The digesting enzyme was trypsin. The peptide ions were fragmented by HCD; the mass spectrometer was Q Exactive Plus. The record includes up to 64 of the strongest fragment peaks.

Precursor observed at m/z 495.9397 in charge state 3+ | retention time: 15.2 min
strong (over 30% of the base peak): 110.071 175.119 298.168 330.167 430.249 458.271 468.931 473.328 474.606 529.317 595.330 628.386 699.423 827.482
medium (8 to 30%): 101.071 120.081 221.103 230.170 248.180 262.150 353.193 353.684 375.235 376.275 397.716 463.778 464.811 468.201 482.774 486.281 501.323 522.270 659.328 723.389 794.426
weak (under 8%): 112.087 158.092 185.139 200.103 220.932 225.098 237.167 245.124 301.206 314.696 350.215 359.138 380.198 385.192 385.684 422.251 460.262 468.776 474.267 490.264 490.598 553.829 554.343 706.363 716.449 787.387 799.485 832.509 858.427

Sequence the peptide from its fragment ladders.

Taking the precursor at m/z 495.9397 with its charge of 3+, we get a neutral mass of 1484.797 Da.

The y ladder begins at 19.018 (water plus a proton) and is read from the C-terminus:
y1 175.119: +156.101 = R
y2 262.150: +87.031 = S
y3 375.235: +113.085 = L/I
y4 522.270: +147.035 = M(+15.99)
y5 659.328: +137.058 = H
y6 787.387: +128.059 = Q
y7 858.427: +71.040 = A
Subtracting the last y ion from MH+: 627.38 = a stretch of undetermined residues

b-ion series, N-terminus onward, starting at 1.007 (a proton):
b1 301.206: +300.199 = A with the terminal +229.16
b2 430.249: +129.043 = E
b3 529.317: +99.068 = V
b4 628.386: +99.069 = V
b5 699.423: +71.037 = A
b6 827.482: +128.059 = Q

The spectrum matches [+229.1629]-AEVVAQHM[+15.9949]ISR, whose calculated mass is 1484.797 Da. The steps do not tell L from I, so the letters chosen there are not shown by the ladders.

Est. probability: 0.99
Ion assignments: 175.119 [y1], 262.150 [y2], 375.235 [y3], 522.270 [y4], 659.328 [y5], 330.167 [y5^2], 787.387 [y6], 858.427 [y7], 301.206 [b1], 430.249 [b2], 529.317 [b3], 628.386 [b4], 699.423 [b5], 827.482 [b6], 482.774 [b7^2], 158.092 [y1-NH3], 245.124 [y2-NH3], 458.271 [y4-CH4SO], 595.330 [y5-CH4SO], 298.168 [y5-CH4SO^2], 723.389 [y6-CH4SO], 385.192 [y6-H2O^2], 385.684 [y6-NH3^2], 794.426 [y7-CH4SO], 501.323 [a3], 799.485 [a6], 474.606 [precursor-CH4SO^3], 490.264 [precursor-NH3^3], 200.103 [internal AQ], 101.071 [Q immonium], 110.071 [H immonium], 112.087 [R-NH3 immonium], 230.170 [intact tag], 490.598 [precursor-NH3^3 isotope]